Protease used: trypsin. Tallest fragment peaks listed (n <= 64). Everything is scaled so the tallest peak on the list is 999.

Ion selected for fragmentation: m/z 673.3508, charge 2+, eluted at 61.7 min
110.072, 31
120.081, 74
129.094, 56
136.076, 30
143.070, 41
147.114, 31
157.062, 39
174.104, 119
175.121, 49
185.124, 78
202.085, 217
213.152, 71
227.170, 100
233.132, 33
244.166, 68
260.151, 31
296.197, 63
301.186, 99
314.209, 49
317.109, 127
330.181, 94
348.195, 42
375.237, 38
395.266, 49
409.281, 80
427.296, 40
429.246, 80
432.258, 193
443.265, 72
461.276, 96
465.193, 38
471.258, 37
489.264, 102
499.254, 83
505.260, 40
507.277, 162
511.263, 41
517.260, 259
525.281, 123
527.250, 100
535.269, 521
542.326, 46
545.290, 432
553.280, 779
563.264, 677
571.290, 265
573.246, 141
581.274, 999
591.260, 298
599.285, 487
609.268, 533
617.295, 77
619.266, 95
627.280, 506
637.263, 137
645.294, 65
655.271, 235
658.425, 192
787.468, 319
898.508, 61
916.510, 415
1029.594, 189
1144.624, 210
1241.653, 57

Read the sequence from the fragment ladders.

Precursor record: m/z 673.3508 | charge 2+ | neutral mass 1344.687 Da.

We read the y series from the C-terminus, starting from water plus a proton (19.018):
y1 175.121: +156.103 = R
y3 375.237: +200.116 = possibly L/I + S, or T + V (order not shown)
y4 432.258: +57.021 = G
y6 658.425: +226.167 = perhaps L/I + L/I
y7 787.468: +129.043 = E
y8 916.510: +129.042 = E
y9 1029.594: +113.084 = L/I
y10 1144.624: +115.030 = D
The last y ion falls 201.07 short of MH+, which corresponds to possibly N + S (order not shown)

From a start of one proton (1.007), the b ions read from the N-terminal end:
b2 202.085: +201.078 = possibly N + S (order not shown)
b3 317.109: +115.024 = D

Partial sequence: [201.078 Da]DLEE[226.167 Da]G[200.116 Da]R. Read L as L or I.

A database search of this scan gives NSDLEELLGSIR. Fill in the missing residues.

NS weighs 201.075, for the gap of 201.078.
LL weighs 226.168, for the gap of 226.167.
SI weighs 200.116, for the gap of 200.116.
Total: 1344.689 Da calculated, 1344.687 Da from the precursor.

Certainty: firm
Interpreted peaks: 175.121: y1, 375.237: y3, 432.258: y4, 658.425: y6, 787.468: y7, 916.510: y8, 1029.594: y9, 1144.624: y10, 202.085: b2, 317.109: b3, 898.508: y8-H2O